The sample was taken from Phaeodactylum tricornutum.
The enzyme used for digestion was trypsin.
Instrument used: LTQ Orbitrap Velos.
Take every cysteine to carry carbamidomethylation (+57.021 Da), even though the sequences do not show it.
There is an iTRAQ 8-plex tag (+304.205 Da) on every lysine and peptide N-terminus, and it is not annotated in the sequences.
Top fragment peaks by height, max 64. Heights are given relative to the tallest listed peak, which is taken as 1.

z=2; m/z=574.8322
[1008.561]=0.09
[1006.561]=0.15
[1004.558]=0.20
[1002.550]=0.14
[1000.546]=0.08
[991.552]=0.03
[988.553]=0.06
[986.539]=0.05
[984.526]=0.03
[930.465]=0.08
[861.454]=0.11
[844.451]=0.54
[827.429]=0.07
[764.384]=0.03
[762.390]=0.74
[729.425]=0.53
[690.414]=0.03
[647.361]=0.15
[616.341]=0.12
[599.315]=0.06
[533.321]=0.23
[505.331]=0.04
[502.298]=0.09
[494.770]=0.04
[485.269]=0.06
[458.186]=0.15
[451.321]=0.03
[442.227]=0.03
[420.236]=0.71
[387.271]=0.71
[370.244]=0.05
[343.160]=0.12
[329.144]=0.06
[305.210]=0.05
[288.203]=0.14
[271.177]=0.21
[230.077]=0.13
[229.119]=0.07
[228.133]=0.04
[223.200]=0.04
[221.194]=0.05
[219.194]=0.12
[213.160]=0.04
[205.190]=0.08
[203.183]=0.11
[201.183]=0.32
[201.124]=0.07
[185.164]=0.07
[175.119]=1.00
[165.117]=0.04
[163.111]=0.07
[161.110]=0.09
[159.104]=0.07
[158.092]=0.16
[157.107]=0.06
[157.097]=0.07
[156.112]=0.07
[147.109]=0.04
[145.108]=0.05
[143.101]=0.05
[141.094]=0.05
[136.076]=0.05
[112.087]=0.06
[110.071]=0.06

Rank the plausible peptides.
DINDVLR
Estimated confidence: 99%

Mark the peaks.
175.12 (y1+); 288.20 (y2+); 387.27 (y3+); 502.30 (y4+); 616.34 (y5+); 729.43 (y6+); 420.24 (b1+); 533.32 (b2+); 647.36 (b3+); 762.39 (b4+); 861.45 (b5+); 157.11 (y1-H2O+); 158.09 (y1-NH3+); 271.18 (y2-NH3+); 370.24 (y3-NH3+); 485.27 (y4-NH3+); 599.32 (y5-NH3+); 505.33 (a2+); 185.16 (int(VL-CO)); 213.16 (int(VL)); 228.13 (int(IN)); 230.08 (int(ND)); 329.14 (int(NDV)); 343.16 (int(IND)); 442.23 (int(INDV)); 112.09 (imm R-NH3); 305.21 (tag ion)

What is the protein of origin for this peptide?
cGMP-dependent protein kinase (PHATRDRAFT_3120, B7FQ87), residues 126 to 132.

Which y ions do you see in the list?
y1, y2, y3, y4, y5 and y6.

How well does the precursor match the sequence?
The deviation from the calculated m/z of 574.8325 is -0.5 ppm.

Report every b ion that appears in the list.
b1, b2, b3, b4 and b5.